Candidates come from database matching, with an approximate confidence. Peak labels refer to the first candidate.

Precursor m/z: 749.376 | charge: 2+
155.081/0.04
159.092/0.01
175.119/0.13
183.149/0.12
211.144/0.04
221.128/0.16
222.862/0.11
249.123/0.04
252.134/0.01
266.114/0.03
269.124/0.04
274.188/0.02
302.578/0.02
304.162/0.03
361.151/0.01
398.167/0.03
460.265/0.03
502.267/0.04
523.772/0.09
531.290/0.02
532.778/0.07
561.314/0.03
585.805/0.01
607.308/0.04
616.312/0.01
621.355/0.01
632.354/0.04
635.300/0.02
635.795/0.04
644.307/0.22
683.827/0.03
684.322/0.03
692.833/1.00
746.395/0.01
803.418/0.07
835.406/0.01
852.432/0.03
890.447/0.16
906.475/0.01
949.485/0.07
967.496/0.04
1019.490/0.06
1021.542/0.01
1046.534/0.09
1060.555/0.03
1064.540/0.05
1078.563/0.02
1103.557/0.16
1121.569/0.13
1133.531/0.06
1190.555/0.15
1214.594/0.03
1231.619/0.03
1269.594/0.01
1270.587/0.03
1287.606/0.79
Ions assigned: [(175.12, "y(1)"), (274.19, "y(2)"), (460.27, "y(3)"), (561.31, "y(4)"), (632.35, "y(5)"), (746.40, "y(6)"), (803.42, "y(7)"), (890.45, "y(8)"), (1019.49, "y(9)"), (1133.53, "y(10)"), (1190.56, "y(11)"), (1287.61, "y(12)"), (644.31, "y(12) 2+"), (692.83, "y(13) 2+"), (211.14, "b(2)"), (1269.59, "y(12)-H2O"), (1270.59, "y(12)-NH3"), (635.30, "y(12)-H2O 2+"), (635.80, "y(12)-NH3 2+"), (683.83, "y(13)-H2O 2+"), (684.32, "y(13)-NH3 2+"), (183.15, "a(2)"), (155.08, "internal-PG"), (252.13, "internal-PPG"), (269.12, "internal-PGN"), (398.17, "internal-PGNE"), (159.09, "W immonium")]
Peptide matches: {"IPPGNESGNATWVR": "99%"}
Molecular formula: C65H100N20O21
Theoretical neutral mass: 1496.7372 Da
Intensity explained: 70%
Backbone bonds with an ion: 13 of 13
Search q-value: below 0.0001
Precursor neutral mass: 1496.737 Da

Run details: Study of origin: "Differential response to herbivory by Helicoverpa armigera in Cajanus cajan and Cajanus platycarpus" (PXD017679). Species: Cajanus cajan. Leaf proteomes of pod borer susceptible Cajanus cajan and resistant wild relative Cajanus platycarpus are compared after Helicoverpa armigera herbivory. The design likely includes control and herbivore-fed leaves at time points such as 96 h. Digestion enzyme: trypsin. Spectrometer: Q Exactive HF.